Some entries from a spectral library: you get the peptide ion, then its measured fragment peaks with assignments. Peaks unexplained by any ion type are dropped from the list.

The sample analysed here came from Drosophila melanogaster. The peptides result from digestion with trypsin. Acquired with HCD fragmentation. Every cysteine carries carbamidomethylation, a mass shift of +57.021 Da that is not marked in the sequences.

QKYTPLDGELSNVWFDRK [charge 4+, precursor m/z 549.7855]
```
101.0718 Th / 186 a_1
102.0560 Th / 178 immonium E
120.0816 Th / 535 immonium F
129.1030 Th / 719 y_1-18
130.0871 Th / 157 y_1-17
136.0764 Th / 999 immonium Y
147.1134 Th / 412 y_1
159.0924 Th / 216 immonium W
302.0996 Th / 287 internal-DGE
303.2158 Th / 245 y_2
326.1727 Th / 114 internal-PLD
418.2421 Th / 110 y_3
504.2472 Th / 332 b_4-17
521.2774 Th / 117 b_4
526.2732 Th / 120 y_8^2+
565.3107 Th / 359 y_4
733.3696 Th / 132 y_12^2+
751.3937 Th / 563 y_5
964.5030 Th / 192 y_7
1051.5341 Th / 326 y_8
```
How sure: 0.99

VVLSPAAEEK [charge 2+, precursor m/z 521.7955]
```
102.0557 Th / 68 immonium E
129.1029 Th / 999 y_1-18
130.0870 Th / 237 y_1-17
147.1135 Th / 336 y_1
171.1499 Th / 945 a_2
199.1450 Th / 558 b_2
240.1350 Th / 161 internal-PAA
258.1461 Th / 353 y_2-18
276.1564 Th / 273 y_2
369.1782 Th / 87 internal-PAAE
405.1987 Th / 48 y_3
476.2352 Th / 99 y_4
498.2221 Th / 77 internal-PAAEE
644.3281 Th / 548 y_6
731.3596 Th / 378 y_7
826.4336 Th / 62 y_8-18
844.4449 Th / 669 y_8
943.5132 Th / 52 y_9
```
How sure: 0.99

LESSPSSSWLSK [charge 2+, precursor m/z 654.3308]
```
102.0558 Th / 81 immonium E
129.1030 Th / 140 y_1-18
130.0869 Th / 68 y_1-17
147.1134 Th / 124 y_1
159.0925 Th / 211 immonium W
215.1401 Th / 999 a_2
234.1460 Th / 157 y_2
243.1350 Th / 741 b_2
312.1568 Th / 146 b_3-18
330.1671 Th / 100 b_3
347.2303 Th / 66 y_3
399.1879 Th / 73 b_4-18
446.2342 Th / 146 y_8^2+
533.3091 Th / 98 y_4
620.3447 Th / 73 y_5
658.3236 Th / 71 internal-PSSSWL
707.3762 Th / 113 y_6
794.4085 Th / 146 y_7
891.4614 Th / 946 y_8
978.4936 Th / 235 y_9
1065.5262 Th / 902 y_10
1194.5671 Th / 121 y_11
```
How sure: 0.99